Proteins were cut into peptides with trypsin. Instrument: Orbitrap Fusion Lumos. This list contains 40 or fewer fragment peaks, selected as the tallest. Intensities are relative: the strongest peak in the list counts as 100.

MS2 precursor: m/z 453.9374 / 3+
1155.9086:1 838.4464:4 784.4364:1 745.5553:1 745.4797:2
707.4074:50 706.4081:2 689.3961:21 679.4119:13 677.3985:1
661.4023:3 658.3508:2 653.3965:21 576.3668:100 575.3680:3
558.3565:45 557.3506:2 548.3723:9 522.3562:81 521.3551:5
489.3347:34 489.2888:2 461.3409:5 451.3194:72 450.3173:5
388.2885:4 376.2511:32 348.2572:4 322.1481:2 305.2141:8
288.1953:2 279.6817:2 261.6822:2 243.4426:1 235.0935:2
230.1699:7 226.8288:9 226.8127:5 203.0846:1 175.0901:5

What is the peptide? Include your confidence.
(tmtpro)-ALSMMAK(tmtpro), 0.99

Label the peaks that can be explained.
internal MA-CO = 175.0901, internal MA = 203.0846, y2²⁺ = 261.6822, tag ion = 305.2141, a1 = 348.2572, b1 = 376.2511, y1 = 451.3194, a2 = 461.3409, b2 = 489.3347, y2 = 522.3562, a3 = 548.3723, b3-H2O = 558.3565, b3 = 576.3668, y3 = 653.3965, a4 = 679.4119, b4-H2O = 689.3961, b4 = 707.4074, y4 = 784.4364, b5 = 838.4464

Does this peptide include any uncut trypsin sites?
There are none.

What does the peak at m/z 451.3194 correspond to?
Ion: y1. m/z: 451.3194. Corresponds to the last residue (K), charge 1+.

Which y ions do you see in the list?
y1, y2, y3 and y4.

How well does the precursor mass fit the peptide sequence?
From the calculated m/z, 453.9376, an error of -0.5 ppm follows.